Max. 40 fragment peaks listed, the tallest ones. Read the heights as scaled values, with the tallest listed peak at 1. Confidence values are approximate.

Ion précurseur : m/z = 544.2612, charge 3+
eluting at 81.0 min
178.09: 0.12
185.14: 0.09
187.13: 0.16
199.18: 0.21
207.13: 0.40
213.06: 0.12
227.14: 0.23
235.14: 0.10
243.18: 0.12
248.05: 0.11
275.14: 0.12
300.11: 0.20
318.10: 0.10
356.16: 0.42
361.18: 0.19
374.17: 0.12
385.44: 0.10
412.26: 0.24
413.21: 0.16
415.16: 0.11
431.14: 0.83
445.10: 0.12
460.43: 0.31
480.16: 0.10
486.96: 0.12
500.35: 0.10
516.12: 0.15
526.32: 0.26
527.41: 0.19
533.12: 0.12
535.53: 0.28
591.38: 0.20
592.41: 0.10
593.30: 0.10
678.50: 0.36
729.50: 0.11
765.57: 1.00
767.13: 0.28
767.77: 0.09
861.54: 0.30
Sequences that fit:
* DQEIDAVTSATSHTR, high
PTMs: none; Calculated monoisotopic mass: 1629.7594 Da; Mass error: +1.4 ppm; Explained intensity: 30%; Bonds covered: 4 of 14; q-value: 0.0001; Protein match: Fas-binding factor 1 (Fbf1, A2A870); Organism: Mus musculus; Observed mass: 1629.762 Da; Residues the ladder does not order: D1-V7, T8-T11, T14-R15
Marked peaks: y3(2+) +HTR 207.13; y4 +S 500.35; y8(2+) 431.14; b13(2+) 678.50; b2-NH3 227.14; b3-NH3 356.16; y9(2+) or b9(2+) 480.16; y10(2+) or b10(2+) 516.12

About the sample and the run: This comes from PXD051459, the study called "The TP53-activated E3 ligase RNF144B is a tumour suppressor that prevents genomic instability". The sample comes from Mus musculus. Recorded for this sample: material: oncogene-expressing (E1A, HRas G12V) mouse embryonic fibroblasts; genotype: Rnf144b knockdown (shRNA); medium: DMEM with 10% FBS. The proteins were cleaved with trypsin. The spectra come from Orbitrap Eclipse, and fragmentation was by HCD. Fragment m/z values are accurate only to about 0.5.